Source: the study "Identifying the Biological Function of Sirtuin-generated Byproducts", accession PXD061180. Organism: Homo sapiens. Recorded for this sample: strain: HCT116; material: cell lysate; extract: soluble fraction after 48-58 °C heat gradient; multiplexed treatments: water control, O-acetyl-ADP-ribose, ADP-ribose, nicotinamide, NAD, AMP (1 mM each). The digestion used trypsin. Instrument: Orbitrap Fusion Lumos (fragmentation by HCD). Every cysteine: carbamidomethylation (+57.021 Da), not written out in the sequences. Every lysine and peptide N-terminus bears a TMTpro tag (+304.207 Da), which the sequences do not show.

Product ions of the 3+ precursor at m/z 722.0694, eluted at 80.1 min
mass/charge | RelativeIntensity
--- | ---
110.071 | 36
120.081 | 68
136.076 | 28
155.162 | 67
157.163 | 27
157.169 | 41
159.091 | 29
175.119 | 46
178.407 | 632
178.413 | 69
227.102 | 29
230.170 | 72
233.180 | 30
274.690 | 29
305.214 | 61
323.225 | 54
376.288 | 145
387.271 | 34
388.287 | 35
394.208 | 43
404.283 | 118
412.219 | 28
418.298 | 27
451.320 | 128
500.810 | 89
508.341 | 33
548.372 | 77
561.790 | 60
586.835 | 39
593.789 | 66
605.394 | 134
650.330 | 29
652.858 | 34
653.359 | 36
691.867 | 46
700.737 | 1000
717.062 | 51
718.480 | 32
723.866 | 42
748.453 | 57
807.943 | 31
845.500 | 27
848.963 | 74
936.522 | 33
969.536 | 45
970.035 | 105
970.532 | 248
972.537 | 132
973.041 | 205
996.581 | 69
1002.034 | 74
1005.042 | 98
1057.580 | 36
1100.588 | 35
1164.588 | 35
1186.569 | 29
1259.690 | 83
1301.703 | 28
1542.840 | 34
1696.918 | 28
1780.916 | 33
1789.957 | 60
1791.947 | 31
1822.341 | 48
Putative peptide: VM(+15.99)AGALEGDLFIGPK, carrying a sodium ion in place of a proton (+21.982 Da) at an undetermined site, possible or VM(+15.99)AGALEGDIFIGPK with a sodium ion in place of a proton (+21.982 Da) (unlocalised), possible
The I/L forms fit the peaks equally well.
Peak labels (first sequence): imm F at 120.08, y_2++ at 274.69, cleaved tag at 305.21, a_1 at 376.29, b_1 at 404.28, y_1 at 451.32, y_2 at 548.37, y_8++ at 586.84, y_3 at 605.39, parent-CH4SO+++ at 700.74, y_4 at 718.48, b_9 at 1186.57, y_9 at 1301.70, y_12 at 1542.84, y_14-CH4SO at 1696.92